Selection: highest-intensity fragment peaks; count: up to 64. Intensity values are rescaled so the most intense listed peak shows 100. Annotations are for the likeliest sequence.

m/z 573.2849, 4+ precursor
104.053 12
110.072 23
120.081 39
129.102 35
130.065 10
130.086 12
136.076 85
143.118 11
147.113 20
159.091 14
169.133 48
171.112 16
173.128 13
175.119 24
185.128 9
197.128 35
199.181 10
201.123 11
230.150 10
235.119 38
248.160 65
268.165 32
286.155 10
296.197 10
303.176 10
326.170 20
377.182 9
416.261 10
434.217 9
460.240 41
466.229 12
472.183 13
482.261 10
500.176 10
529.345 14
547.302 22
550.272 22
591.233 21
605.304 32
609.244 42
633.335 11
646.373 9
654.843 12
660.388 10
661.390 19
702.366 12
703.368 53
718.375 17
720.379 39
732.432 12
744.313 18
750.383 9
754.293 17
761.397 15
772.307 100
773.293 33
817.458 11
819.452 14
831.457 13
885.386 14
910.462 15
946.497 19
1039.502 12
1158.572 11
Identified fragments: 772.307 [b7+], 136.076 [immonium Y], 248.160 [y2+], 703.368 [y13++], 169.133 [int. PV-CO], 609.244 [b6+], 460.240 [y4+], 235.119 [b2+], 129.102 [y1-H2O+], 197.128 [int. PV], 268.165 [int. PVA], 605.304 [y11++], 110.072 [immonium H], 591.233 [b6-H2O+], 147.113 [y1+], 744.313 [a7+], 754.293 [b7-H2O+], 171.112 [int. VA], 910.462 [y8+], 885.386 [b8+], 472.183 [int. PGMAD], 104.053 [immonium M], 702.366 [y6+], 654.843 [y12++], 1039.502 [y9+], 130.086 [y1-NH3+], 143.118 [int. VA-CO], 633.335 [int. PVAVEH], 230.150 [y2-H2O+], 185.128 [int. AI]
Best candidate: HPGMADYIPVAVEHAIEPDTK (99%)
Mods: none
Molecular formula: C102H156N26O32S
Monoisotopic mass: 2289.1100 Da
Precursor error: +0.2 ppm
Cleavages seen: 12 of 20
Source protein: Nuclear pore membrane glycoprotein 210-like (NUP210L, Q5VU65)
Species: Homo sapiens

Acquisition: The material is from Homo sapiens. Proteolysis was carried out with trypsin. Method used for fragmentation: HCD.